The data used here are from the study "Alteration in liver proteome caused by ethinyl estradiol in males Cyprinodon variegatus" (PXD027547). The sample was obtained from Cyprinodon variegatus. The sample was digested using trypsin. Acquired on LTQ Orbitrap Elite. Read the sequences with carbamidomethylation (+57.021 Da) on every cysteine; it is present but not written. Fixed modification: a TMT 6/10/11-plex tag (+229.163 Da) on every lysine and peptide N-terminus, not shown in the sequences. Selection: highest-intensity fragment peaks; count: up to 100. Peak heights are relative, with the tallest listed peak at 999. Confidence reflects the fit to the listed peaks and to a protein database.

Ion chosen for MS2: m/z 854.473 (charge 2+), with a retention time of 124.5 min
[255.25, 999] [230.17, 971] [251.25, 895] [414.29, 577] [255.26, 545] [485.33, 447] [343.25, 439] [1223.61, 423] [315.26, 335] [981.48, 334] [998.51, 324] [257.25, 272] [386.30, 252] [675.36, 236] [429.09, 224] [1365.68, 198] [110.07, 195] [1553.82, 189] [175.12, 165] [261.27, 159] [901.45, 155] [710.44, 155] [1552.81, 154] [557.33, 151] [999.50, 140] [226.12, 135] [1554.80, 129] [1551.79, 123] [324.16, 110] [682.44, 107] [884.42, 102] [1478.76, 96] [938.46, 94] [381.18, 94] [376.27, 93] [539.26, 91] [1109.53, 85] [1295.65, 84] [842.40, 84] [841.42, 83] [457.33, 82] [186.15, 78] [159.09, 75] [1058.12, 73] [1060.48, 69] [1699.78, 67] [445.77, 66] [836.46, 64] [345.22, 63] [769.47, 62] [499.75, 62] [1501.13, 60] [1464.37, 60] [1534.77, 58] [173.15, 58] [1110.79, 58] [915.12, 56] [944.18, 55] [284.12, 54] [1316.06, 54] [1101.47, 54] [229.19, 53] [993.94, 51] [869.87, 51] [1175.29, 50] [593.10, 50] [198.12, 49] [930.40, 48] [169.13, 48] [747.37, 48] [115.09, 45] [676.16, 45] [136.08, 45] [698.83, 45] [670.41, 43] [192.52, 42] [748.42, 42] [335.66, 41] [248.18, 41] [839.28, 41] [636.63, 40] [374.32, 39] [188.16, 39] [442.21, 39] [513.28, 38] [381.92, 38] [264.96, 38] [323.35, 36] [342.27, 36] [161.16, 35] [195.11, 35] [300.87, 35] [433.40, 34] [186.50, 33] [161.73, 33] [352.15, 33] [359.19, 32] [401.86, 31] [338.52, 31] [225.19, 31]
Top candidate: LAAPQPPEGWSGLR
Conf.: high
Chemical formula: C75[13C]4H123N20[15N]O21; Monoisotopic mass: 1706.9307 Da; Cleavages seen: 8 of 13; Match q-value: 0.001
What each peak is: 175.12 (y1) | 345.22 (y3) | 675.36 (y6) | 901.45 (y8) | 998.51 (y9) | 499.75 (y9^2) | 1223.61 (y11) | 1365.68 (y13) | 343.25 (b1) | 414.29 (b2) | 485.33 (b3) | 710.44 (b5) | 884.42 (y8-NH3) | 981.48 (y9-NH3) | 1109.53 (y10-NH3) | 315.26 (a1) | 386.30 (a2) | 457.33 (a3) | 682.44 (a5) | 284.12 (internal PEG) | 324.16 (internal PPE) | 381.18 (internal PPEG) | 159.09 (Imm-W) | 230.17 (cleaved tag)